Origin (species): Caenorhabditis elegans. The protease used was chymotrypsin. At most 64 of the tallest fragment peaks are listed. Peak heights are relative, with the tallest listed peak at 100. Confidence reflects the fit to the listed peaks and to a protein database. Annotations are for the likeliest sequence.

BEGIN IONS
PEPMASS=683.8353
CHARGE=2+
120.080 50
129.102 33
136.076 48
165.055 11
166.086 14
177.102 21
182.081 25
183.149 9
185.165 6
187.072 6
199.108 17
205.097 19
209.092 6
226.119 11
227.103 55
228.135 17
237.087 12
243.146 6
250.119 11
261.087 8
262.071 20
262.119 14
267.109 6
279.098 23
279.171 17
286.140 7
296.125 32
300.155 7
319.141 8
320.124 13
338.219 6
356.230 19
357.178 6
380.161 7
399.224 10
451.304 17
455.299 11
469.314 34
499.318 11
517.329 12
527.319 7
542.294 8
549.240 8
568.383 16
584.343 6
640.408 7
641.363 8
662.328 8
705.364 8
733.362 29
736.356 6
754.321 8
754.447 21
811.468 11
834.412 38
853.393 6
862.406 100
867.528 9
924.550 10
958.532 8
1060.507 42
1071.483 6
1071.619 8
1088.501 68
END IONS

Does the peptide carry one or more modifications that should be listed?
Modifications to report: none.

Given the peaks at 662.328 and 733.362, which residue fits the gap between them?
The observed gap, 71.034, agrees with the residue mass of alanine (A), 71.037.

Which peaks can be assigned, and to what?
[(166.086, "y_1 +F"), (279.171, "y_2 +L"), (549.240, "b_4"), (662.328, "b_5 +L"), (733.362, "b_6 +A"), (862.406, "b_7 +E"), (1088.501, "b_9 +PE"), (261.087, "b_2-NH3"), (1071.483, "b_9-NH3"), (250.119, "a_2"), (705.364, "a_6"), (834.412, "a_7"), (1060.507, "a_9"), (300.155, "internal DLA"), (120.080, "imm(F)"), (136.076, "imm(Y)")]

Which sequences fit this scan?
NYRDLAEPELF - confident, 99%

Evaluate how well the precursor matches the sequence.
The theoretical m/z is 683.8355, which gives an error of -0.3 ppm.

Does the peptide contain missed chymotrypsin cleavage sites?
3, C-terminal to Y2, L5 and L10.

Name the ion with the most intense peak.
For m/z 862.406, the assignment is b_7: the first 7 residues (NYRDLAE), charge 1+.

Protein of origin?
D-aspartate oxidase 3 (ddo-3, O01739), residues 131 to 141.